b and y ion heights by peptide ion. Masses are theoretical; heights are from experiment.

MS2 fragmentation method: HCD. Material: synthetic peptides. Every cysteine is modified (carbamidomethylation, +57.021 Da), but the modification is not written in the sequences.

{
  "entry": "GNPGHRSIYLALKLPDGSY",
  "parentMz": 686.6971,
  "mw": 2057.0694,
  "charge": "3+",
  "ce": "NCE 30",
  "peaks": [[538.214,100,"y5+"],[182.081,98,"y1+"],[944.010,37,"y17++"],[548.288,35,"b10++"],[491.746,31,"b9++"],[583.807,29,"b11++"],[963.515,28,"y9+"],[269.113,26,"y2+"],[172.072,24,"b2+"],[651.298,24,"y6+"],[760.938,19,"b14++"],[779.393,19,"y7+"],[410.215,18,"b8++"],[895.483,16,"y16++"],[892.477,14,"y8+"],[1076.599,14,"y10+"],[640.349,13,"b12++"],[866.973,13,"y15++"],[939.005,10,"b18++"],[819.422,9,"b8+"],[982.485,7,"b9+"],[353.673,6,"b7++"],[1279.691,6,"b12+"],[798.443,5,"y14++"],[1166.607,5,"b11+"],[1239.662,5,"y11+"],[441.162,4,"y4+"],[1095.569,4,"b10+"]]
}

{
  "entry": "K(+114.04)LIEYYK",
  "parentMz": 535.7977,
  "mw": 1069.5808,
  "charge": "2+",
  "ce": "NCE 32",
  "peaks": [[715.366,100,"y5+"],[147.113,51,"y1+"],[828.450,51,"y6+"],[310.176,39,"y2+"],[473.239,36,"y3+"],[602.282,36,"y4+"],[356.229,21,"b2+"],[761.419,17,"b5+"],[469.313,13,"b3+"],[924.483,12,"b6+"],[598.356,8,"b4+"]]
}

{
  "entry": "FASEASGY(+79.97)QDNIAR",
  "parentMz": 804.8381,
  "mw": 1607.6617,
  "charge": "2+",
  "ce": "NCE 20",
  "peaks": [[695.785,100,"y12++"],[1103.452,100,"y9+"],[1016.420,60,"y8+"],[1174.489,48,"y10+"],[506.225,30,"b5+"],[435.187,22,"b4+"],[246.156,21,"y2+"],[652.269,18,"y11++"],[716.369,18,"y6+"],[959.398,17,"y7+"],[219.113,13,"b2+"],[593.257,13,"b6+"],[1363.520,12,"b12+"],[306.145,11,"b3+"],[473.283,11,"y4+"],[587.748,11,"y10++"],[175.119,10,"y1+"],[731.304,10,"y13++"],[650.278,8,"b7+"],[588.310,5,"y5+"],[893.308,5,"b8+"],[1390.563,5,"y12+"],[359.240,4,"y3+"],[552.229,4,"y9++"],[1136.393,4,"b10+"],[1434.557,4,"b13+"],[1021.366,3,"b9+"],[1303.531,3,"y11+"]]
}

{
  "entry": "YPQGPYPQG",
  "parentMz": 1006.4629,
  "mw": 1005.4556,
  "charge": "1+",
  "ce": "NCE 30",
  "peaks": [[301.151,100,"y3+"],[706.320,40,"b6+"],[618.288,25,"y6+"],[843.400,23,"y8+"],[543.256,20,"b5+"],[561.267,12,"y5+"],[446.203,11,"b4+"],[261.123,8,"b2+"],[931.431,8,"b8+"],[389.182,7,"b3+"],[464.214,7,"y4+"],[746.347,6,"y7+"],[204.098,2,"y2+"],[803.372,2,"b7+"]]
}

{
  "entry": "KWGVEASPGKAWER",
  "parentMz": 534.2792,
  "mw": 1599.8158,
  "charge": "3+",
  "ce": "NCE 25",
  "peaks": [[736.868,100,"y13++"],[643.828,64,"y12++"],[422.227,34,"y7++"],[561.278,17,"y4+"],[843.447,16,"y7+"],[758.383,15,"b7+"],[501.262,10,"y9++"],[175.119,7,"y1+"],[565.783,7,"y10++"],[600.314,7,"b5+"],[746.394,7,"y6+"],[465.743,6,"y8++"],[490.241,6,"y3+"],[671.351,6,"b6+"],[315.182,5,"b2+"],[930.479,4,"y8+"],[345.190,3,"y5++"],[556.298,3,"b11++"],[615.317,3,"y11++"],[713.859,3,"b13++"],[912.457,3,"b9+"],[1001.516,3,"y9+"],[304.162,2,"y2+"],[689.373,2,"y5+"],[1130.559,2,"y10+"]]
}